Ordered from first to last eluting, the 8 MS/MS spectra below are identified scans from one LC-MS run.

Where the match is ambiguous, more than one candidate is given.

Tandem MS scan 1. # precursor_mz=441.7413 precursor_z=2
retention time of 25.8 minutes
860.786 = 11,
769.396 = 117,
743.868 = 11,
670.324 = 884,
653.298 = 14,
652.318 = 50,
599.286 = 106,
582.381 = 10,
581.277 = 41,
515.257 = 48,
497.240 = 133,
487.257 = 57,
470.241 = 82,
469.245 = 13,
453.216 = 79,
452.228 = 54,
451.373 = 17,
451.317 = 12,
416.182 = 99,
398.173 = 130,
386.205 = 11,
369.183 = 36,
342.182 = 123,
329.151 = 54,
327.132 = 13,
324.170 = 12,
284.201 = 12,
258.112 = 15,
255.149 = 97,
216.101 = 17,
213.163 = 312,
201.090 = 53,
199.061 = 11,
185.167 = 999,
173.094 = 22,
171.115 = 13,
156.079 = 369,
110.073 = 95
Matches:
1) LVAEQSVH: firm, 99%
Matched intensity: 88%
Bond coverage: 7 of 7
Source protein: Tyrosine aminotransferase (TAT, P17735)
Location: 396-403
Taxon: Homo sapiens
Order not shown by the fragments: none
Identified fragments: 110.073 immonium H, 156.079 y1, 171.115 int VA, 173.094 int AE-CO, 185.167 a2, 201.090 int AE, 213.163 b2, 216.101 int QS, 255.149 y2, 258.112 int EQ, 284.201 b3, 324.170 y3-H2O, 329.151 int AEQ, 342.182 y3, 416.182 int AEQS, 452.228 y4-H2O, 453.216 y4-NH3, 470.241 y4, 581.277 y5-H2O, 599.286 y5, 652.318 y6-H2O, 653.298 y6-NH3, 670.324 y6, 769.396 y7

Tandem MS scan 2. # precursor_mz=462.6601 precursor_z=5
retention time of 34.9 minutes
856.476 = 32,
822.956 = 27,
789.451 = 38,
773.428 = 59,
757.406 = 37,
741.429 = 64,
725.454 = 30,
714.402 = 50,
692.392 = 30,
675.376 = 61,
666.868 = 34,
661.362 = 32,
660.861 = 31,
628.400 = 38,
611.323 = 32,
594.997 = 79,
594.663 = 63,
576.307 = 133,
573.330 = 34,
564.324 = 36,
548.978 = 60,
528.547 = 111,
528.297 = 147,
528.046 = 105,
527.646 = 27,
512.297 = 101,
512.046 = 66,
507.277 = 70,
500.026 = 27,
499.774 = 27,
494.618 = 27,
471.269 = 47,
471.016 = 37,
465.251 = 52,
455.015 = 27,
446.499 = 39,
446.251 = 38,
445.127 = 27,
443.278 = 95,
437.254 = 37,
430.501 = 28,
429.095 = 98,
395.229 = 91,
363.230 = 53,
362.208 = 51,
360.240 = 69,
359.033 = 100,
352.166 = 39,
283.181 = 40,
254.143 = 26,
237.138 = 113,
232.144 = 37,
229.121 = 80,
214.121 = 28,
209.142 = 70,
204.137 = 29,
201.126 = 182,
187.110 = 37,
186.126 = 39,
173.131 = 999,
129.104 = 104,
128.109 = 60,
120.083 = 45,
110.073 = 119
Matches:
1) SILDVHVNVGGRSSVPGKM[+15.9949]KGR: good, 90%
Matched intensity: 61%
Bond coverage: 10 of 21
Source protein: Tyrosine aminotransferase (TAT, P17735)
Location: 16-37
Taxon: Homo sapiens
Order not shown by the fragments: S1-I2, L3-V5, N8-V9, G10-V15, G17-K18, G21-R22
Identified fragments: 110.073 immonium H, 173.131 a2, 186.126 int GK, 187.110 int SV, 201.126 b2, 209.142 int VH-CO, 214.121 int VN, 229.121 int LD, 232.144 y2, 237.138 int VH, 254.143 y4++, 283.181 int PGK, 352.166 int DVH, 360.240 y3, 363.230 y7-CH4SO++, 395.229 y7++, 443.278 y4-CH4SO, 465.251 int LDVH, 507.277 y4, 548.978 y16+++, 594.663 y17+++, 594.997 y17+++ iso1, 628.400 y6-CH4SO, 666.868 y13++, 675.376 y6-NH3, 692.392 y6, 725.454 y7-CH4SO, 741.429 y15-CH4SO++, 773.428 y15++, 789.451 y7, 822.956 y16++

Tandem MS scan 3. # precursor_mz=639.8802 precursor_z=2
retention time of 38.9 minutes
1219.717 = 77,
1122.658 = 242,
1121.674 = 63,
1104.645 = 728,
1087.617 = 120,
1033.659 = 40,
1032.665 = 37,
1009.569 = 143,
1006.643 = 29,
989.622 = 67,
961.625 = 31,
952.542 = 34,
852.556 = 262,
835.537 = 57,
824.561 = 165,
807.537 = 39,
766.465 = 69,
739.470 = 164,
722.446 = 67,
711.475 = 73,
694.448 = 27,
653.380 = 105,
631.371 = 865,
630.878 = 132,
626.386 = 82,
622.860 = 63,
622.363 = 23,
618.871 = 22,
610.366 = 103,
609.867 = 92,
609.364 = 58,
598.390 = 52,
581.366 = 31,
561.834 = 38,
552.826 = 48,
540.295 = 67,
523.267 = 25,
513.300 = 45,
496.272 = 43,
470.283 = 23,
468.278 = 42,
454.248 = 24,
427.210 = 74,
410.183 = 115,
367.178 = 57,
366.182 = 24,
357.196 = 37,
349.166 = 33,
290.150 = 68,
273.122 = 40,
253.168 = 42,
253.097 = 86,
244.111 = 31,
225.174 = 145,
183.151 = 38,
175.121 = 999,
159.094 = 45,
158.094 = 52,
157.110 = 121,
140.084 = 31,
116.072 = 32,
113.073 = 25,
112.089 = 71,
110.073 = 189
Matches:
1) RLGWILIHDR: firm, 99%
Matched intensity: 84%
Bond coverage: 9 of 9
Source protein: Tyrosine aminotransferase (TAT, P17735)
Location: 288-297
Taxon: Homo sapiens
Order not shown by the fragments: none
Identified fragments: 110.073 immonium H, 112.089 immonium R-NH3, 157.110 y1-H2O, 158.094 y1-NH3, 159.094 immonium W, 175.121 y1, 244.111 int GW, 253.097 int HD, 253.168 b2-NH3, 273.122 y2-NH3, 290.150 y2, 357.196 int LGW, 366.182 int IHD, 410.183 y3-NH3, 427.210 y3, 470.283 int LGWI, 496.272 b4-NH3, 513.300 b4, 523.267 y4-NH3, 540.295 y4, 552.826 b9++, 561.834 y9++, 598.390 a5, 609.364 b5-NH3, 626.386 b5, 630.878 p-H2O++, 631.371 p-NH3++, 653.380 y5, 711.475 a6, 722.446 b6-NH3, 739.470 b6, 766.465 y6, 824.561 a7, 835.537 b7-NH3, 852.556 b7, 952.542 y7, 961.625 a8, 989.622 b8, 1009.569 y8, 1087.617 b9-NH3, 1104.645 b9, 1122.658 y9

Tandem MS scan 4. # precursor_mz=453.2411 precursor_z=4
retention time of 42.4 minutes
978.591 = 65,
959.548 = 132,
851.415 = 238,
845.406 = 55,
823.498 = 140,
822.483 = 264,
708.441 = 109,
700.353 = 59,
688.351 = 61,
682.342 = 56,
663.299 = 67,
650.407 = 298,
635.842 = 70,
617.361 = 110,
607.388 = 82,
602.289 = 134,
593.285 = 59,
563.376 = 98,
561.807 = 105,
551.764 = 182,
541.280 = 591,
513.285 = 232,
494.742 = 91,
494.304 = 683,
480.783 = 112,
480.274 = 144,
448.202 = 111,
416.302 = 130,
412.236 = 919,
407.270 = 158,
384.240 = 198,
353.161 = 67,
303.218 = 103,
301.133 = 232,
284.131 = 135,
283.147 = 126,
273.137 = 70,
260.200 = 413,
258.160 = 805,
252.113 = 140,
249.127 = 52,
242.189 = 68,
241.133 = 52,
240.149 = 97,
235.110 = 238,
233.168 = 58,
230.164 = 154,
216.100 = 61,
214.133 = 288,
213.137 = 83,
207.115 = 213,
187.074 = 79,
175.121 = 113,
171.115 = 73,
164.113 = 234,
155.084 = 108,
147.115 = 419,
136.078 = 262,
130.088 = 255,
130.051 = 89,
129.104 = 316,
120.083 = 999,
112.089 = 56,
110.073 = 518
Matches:
1) RTPGEFYHNTLSFLK: firm, 99%
Matched intensity: 79%
Bond coverage: 12 of 14
Source protein: Tyrosine aminotransferase (TAT, P17735)
Location: 333-347
Taxon: Homo sapiens
Order not shown by the fragments: R1-T2, P3-G4
Identified fragments: 110.073 immonium H, 112.089 immonium R-NH3, 120.083 immonium F, 129.104 y1-H2O, 130.088 y1-NH3, 136.078 immonium Y, 147.115 y1, 155.084 int PG, 187.074 int GE, 207.115 int SF-CO, 216.100 int NT, 230.164 a2, 235.110 int SF, 240.149 b2-H2O, 241.133 b2-NH3, 242.189 y2-H2O, 252.113 int HN, 258.160 b2, 260.200 y2, 273.137 int YH-CO, 301.133 int YH, 353.161 int HNT, 384.240 a4, 407.270 y3, 412.236 b4, 448.202 int FYH, 480.274 y8++, 494.304 y4, 494.742 b8++, 513.285 a5, 541.280 b5, 551.764 b9++, 561.807 y9++, 593.285 b10-H2O++, 602.289 b10++, 607.388 y5, 688.351 b6, 708.441 y6, 822.483 y7, 851.415 b7, 959.548 y8

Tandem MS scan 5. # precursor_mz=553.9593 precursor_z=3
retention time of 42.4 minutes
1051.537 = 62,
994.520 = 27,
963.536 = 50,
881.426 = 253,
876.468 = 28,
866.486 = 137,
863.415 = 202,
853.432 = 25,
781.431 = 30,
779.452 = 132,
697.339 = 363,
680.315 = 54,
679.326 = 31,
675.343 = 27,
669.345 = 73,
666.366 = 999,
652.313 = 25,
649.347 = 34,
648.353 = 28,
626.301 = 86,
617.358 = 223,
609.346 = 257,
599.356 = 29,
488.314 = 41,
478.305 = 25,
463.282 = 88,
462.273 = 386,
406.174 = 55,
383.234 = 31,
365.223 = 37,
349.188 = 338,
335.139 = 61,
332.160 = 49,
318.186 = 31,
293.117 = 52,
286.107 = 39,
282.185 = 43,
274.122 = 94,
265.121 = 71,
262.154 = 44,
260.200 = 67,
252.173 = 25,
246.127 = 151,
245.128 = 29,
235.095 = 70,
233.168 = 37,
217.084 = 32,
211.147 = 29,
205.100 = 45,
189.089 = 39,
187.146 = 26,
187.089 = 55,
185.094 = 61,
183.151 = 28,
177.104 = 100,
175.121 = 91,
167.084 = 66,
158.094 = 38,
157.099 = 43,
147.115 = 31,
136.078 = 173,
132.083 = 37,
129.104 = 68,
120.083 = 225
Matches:
1) KYNGYAPSIGFLSSR: firm, 99%
Matched intensity: 74%
Bond coverage: 10 of 14
Source protein: Tyrosine aminotransferase (TAT, P17735)
Location: 105-119
Taxon: Homo sapiens
Order not shown by the fragments: K1-Y5
Identified fragments: 120.083 immonium F, 136.078 immonium Y, 157.099 int PS-CO, 158.094 y1-NH3, 167.084 int PS-H2O, 175.121 y1, 177.104 int GF-CO, 185.094 int PS, 205.100 int GF, 245.128 y2-NH3, 262.154 y2, 318.186 int IGF, 332.160 y3-NH3, 335.139 int YNG, 349.188 y3, 406.174 int NGYA, 462.273 y4, 609.346 y5, 626.301 b5, 648.353 y6-H2O, 666.366 y6, 669.345 a6, 679.326 b6-H2O, 680.315 b6-NH3, 697.339 b6, 779.452 y7, 853.432 a8, 863.415 b8-H2O, 866.486 y8, 881.426 b8, 963.536 y9, 994.520 b9, 1051.537 b10

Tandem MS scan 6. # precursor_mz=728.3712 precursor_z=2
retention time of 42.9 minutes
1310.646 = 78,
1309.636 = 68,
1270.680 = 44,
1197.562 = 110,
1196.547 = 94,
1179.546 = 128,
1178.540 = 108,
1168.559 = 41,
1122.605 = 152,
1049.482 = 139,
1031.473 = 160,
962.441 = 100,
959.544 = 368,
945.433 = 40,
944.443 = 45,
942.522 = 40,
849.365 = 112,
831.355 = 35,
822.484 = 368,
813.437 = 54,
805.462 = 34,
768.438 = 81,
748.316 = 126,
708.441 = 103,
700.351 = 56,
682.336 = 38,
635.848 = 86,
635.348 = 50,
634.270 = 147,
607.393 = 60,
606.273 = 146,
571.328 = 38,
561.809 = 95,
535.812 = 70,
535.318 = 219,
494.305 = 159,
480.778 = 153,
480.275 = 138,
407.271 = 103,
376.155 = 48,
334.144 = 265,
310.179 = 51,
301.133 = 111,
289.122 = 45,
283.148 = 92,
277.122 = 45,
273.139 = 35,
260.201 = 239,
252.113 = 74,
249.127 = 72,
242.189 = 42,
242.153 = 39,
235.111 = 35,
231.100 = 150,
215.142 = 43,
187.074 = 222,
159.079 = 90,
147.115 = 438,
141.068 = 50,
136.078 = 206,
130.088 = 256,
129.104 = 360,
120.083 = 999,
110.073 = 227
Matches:
1) GEFYHNTLSFLK: firm, 99%
Matched intensity: 83%
Bond coverage: 10 of 11
Source protein: Tyrosine aminotransferase (TAT, P17735)
Location: 336-347
Taxon: Homo sapiens
Order not shown by the fragments: G1-E2
Identified fragments: 110.073 immonium H, 120.083 immonium F, 129.104 y1-H2O, 130.088 y1-NH3, 136.078 immonium Y, 147.115 y1, 159.079 a2, 187.074 b2, 215.142 int TL, 235.111 int SF, 242.189 y2-H2O, 249.127 int EF-CO, 252.113 int HN, 260.201 y2, 273.139 int YH-CO, 277.122 int EF, 301.133 int YH, 334.144 b3, 407.271 y3, 480.275 y8++, 480.778 y8++ iso1, 494.305 y4, 561.809 y9++, 606.273 a5, 607.393 y5, 634.270 b5, 635.348 y10++, 708.441 y6, 748.316 b6, 805.462 y7-NH3, 822.484 y7, 831.355 b7-H2O, 849.365 b7, 942.522 y8-NH3, 944.443 b8-H2O, 959.544 y8, 1031.473 b9-H2O, 1049.482 b9, 1122.605 y9, 1168.559 a10, 1178.540 b10-H2O, 1179.546 b10-H2O iso1, 1196.547 b10, 1309.636 b11, 1310.646 b11 iso1

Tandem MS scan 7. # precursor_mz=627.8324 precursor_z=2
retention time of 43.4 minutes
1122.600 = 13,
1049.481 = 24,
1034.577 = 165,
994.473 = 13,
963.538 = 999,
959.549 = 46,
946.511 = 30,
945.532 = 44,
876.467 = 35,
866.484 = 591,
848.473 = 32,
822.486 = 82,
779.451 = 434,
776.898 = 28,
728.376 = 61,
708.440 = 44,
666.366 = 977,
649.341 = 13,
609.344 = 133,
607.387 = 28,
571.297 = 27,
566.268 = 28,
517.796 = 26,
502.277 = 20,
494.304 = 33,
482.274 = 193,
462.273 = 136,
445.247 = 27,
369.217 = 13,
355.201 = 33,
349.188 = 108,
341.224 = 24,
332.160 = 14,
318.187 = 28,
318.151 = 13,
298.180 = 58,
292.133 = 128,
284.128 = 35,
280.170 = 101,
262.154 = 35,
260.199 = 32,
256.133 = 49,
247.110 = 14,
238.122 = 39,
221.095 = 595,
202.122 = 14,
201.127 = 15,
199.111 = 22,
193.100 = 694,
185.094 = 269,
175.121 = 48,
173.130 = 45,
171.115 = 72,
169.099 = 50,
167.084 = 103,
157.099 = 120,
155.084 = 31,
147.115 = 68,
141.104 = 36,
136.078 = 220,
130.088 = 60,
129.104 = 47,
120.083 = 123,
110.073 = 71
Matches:
1) GYAPSIGFLSSR: firm, 99%
Matched intensity: 88%
Bond coverage: 10 of 11
Source protein: Tyrosine aminotransferase (TAT, P17735)
Location: 108-119
Taxon: Homo sapiens
Order not shown by the fragments: G1-Y2
Identified fragments: 120.083 immonium F, 136.078 immonium Y, 141.104 int AP-CO, 157.099 int PS-CO, 167.084 int PS-H2O, 169.099 int AP, 171.115 int IG, 173.130 int SI-CO, 175.121 y1, 185.094 int PS, 193.100 a2, 201.127 int SI, 221.095 b2, 238.122 int APS-H2O, 256.133 int APS, 262.154 y2, 280.170 int PSI-H2O, 292.133 b3, 298.180 int PSI, 318.187 int IGF, 332.160 y3-NH3, 349.188 y3, 355.201 int PSIG, 369.217 int APSI, 445.247 y4-NH3, 462.273 y4, 482.274 y9++, 517.796 y10++, 571.297 b6-H2O, 609.344 y5, 649.341 y6-NH3, 666.366 y6, 779.451 y7, 848.473 y8-H2O, 866.484 y8, 945.532 y9-H2O, 946.511 y9-NH3, 963.538 y9, 1034.577 y10

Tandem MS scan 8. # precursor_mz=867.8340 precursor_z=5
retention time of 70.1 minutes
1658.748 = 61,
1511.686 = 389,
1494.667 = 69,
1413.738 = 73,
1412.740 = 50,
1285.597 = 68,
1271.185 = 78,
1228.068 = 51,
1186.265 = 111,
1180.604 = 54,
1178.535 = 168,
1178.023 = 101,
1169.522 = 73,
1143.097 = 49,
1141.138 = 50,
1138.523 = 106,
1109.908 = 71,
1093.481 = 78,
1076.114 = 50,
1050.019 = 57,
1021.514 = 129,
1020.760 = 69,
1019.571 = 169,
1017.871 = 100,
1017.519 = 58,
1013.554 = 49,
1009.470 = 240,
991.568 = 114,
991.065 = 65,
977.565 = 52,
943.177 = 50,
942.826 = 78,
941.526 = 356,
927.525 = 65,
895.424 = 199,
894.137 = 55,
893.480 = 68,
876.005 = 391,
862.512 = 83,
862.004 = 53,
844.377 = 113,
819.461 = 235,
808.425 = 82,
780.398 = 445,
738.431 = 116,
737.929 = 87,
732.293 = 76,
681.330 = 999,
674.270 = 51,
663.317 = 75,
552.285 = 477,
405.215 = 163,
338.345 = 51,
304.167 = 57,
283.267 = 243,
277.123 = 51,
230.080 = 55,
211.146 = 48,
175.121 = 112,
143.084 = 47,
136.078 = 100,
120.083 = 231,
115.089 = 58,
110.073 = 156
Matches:
1) AAIPGLRPVRPSGAMYLMVGIEMEHFPEFENDVEFTER: firm, 99%
Matched intensity: 73%
Bond coverage: 20 of 37
Source protein: Tyrosine aminotransferase (TAT, P17735)
Location: 358-395
Taxon: Homo sapiens
Order not shown by the fragments: I3-M15, E22-H25, P27-E28
Identified fragments: 110.073 immonium H, 115.089 a2, 120.083 immonium F, 136.078 immonium Y, 143.084 b2, 175.121 y1, 211.146 int IP, 230.080 int ND, 277.123 int EF, 304.167 y2, 405.215 y3, 552.285 y4, 663.317 y5-H2O, 681.330 y5, 732.293 int PEFEND, 737.929 b15++, 738.431 b15++ iso1, 780.398 y6, 819.461 b16++, 876.005 b17++, 895.424 y7, 941.526 b18++, 991.065 b19++, 991.568 b19++ iso1, 1009.470 y8, 1019.571 b20++, 1076.114 b21++, 1138.523 y9, 1169.522 y19-NH3++, 1178.023 y19++, 1285.597 y10, 1412.740 b26++, 1494.667 y12-NH3, 1511.686 y12, 1658.748 y13

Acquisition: The sample is from Homo sapiens. Fragmented using HCD.